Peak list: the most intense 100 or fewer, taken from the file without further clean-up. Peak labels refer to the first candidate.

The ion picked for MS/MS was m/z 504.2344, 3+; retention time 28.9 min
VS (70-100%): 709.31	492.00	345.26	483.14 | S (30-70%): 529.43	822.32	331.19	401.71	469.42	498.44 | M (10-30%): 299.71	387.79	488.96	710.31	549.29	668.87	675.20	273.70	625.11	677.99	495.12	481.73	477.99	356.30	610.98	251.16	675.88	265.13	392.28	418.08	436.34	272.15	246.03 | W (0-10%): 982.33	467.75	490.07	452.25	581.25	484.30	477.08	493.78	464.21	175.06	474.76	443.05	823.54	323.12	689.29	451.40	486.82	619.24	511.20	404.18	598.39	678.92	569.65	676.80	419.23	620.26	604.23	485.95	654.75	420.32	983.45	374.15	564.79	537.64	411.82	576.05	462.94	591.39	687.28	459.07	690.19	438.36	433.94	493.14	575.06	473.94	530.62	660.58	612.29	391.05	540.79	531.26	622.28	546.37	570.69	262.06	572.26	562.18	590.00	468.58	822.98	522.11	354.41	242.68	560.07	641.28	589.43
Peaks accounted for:
175.06  y1
418.08  y3
549.29  y4
709.31  y5
822.32  y6
982.33  y7
492.00  y7++
392.28  b1
529.43  b2
265.13  b2++
689.29  b3
345.26  b3++
401.71  b4++
481.73  b5++
668.87  b8++
498.44  p-H2O+++
530.62  b2 isotope
710.31  y5 isotope
983.45  y7 isotope
ID: (tmtpro)-SHC(cam)IC(cam)MNER - very high
PTMs: a TMTpro tag on the N-terminus, carbamidomethylation on C3 and carbamidomethylation on C5
Molecular formula: C53[13C]7H100N18[15N]2O19S3
Bonds covered: 7 of 8
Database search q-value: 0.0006
Organism: Mus musculus
Residues the ladder does not order: N7-E8

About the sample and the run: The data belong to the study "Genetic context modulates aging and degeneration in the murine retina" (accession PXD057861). Origin (species): Mus musculus. Sample details: material: retina; mixed conditions: nine mouse strains at 4, 12 and 18 months, both sexes, plus pooled carrier channel. Digestion enzyme: trypsin. Acquisition details: instrument Orbitrap Eclipse, fragmentation CID. Fragment masses are of low resolution, good to about 0.5 m/z.